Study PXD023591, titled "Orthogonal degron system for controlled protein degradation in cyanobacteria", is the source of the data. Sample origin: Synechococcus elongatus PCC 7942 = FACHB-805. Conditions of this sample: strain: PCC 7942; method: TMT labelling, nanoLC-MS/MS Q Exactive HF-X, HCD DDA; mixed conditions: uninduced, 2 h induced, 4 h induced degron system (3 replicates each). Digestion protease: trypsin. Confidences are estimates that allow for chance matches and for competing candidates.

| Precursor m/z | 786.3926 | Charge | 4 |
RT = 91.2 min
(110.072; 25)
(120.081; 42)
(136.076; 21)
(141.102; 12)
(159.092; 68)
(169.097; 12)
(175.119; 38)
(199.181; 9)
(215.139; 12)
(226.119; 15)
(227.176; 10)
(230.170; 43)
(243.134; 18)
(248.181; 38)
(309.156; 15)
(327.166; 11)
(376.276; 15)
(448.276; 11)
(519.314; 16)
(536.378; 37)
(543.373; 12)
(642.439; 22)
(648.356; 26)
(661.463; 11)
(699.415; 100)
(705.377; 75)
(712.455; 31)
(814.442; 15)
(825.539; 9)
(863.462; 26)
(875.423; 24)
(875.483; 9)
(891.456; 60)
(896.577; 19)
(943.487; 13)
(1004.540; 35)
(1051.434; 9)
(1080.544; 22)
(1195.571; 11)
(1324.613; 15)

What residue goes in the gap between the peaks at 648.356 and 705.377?
A residue mass of 57.021, that of glycine (G), matches the observed gap of 57.021.

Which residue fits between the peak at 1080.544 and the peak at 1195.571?
Gap of 115.027 observed, consistent with residue mass 115.027 for aspartate (D).

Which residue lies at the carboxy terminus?
Arginine [R].

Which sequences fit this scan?
(+229.16)-FAAEGWLLEFPAGTVEDHEDPAATIAR
Confidence in the match: very high

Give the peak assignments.
699.415 is y(7); 705.377 is b(5); 159.092 is W immonium; 891.456 is b(6); 230.170 is cleaved tag; 120.081 is F immonium; 175.119 is y(1); 1004.540 is b(7); 863.462 is a(6); 648.356 is b(4); 110.072 is H immonium; 875.423 is y(17)(2+); 1080.544 is y(10); 243.134 is int. LE; 519.314 is b(3); 1324.613 is y(12); 226.119 is int. PAG; 814.442 is y(8); 943.487 is y(9); 215.139 is int. TI; 169.097 is int. PA; 141.102 is int. PA-CO; 1195.571 is y(11); 327.166 is int. PAGT; 448.276 is b(2); 227.176 is int. LL; 199.181 is int. LL-CO

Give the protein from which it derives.
ADP-ribose pyrophosphatase (Synpcc7942_2271, Q31KW8), residues 65 to 91.

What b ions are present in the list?
b2, b3, b4, b5, b6 and b7.

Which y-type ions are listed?
y1, y7, y8, y9, y10, y11, y12 and y17.